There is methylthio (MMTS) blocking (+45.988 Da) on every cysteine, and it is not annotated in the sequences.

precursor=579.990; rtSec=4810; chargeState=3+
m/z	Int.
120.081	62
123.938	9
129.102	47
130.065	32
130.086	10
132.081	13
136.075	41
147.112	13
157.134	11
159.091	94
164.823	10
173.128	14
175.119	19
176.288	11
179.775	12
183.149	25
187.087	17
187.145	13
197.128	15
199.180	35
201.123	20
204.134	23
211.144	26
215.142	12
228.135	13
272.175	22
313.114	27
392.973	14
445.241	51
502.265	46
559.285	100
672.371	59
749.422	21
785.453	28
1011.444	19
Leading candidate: ESNLPIIWLLGGPGSGK, 90%
Modifications: none | Elemental formula: C80H128N20O23 | Monoisotopic mass: 1736.9461 Da | Share of listed intensity explained: 59% | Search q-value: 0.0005 | Protein: Adenylate kinase isoenzyme 1-like (LOC103505531, A0A3Q0IKF1) | Location: 48-64
Ions assigned: 129.102 y(1)-H2O; 130.086 y(1)-NH3; 147.112 y(1); 159.091 imm(W); 183.149 internal LP-CO; 204.134 y(2); 211.144 internal LP; 228.135 internal NL; 313.114 b(3)-H2O; 445.241 y(5); 502.265 y(6); 559.285 y(7); 672.371 y(8); 749.422 b(7)-H2O; 785.453 y(9)

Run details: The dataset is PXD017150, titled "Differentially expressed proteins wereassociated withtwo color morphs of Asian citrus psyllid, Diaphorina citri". The sample was sourced from Diaphorina citri. Protease used: trypsin. Tandem mass spectra were obtained on Q Exactive.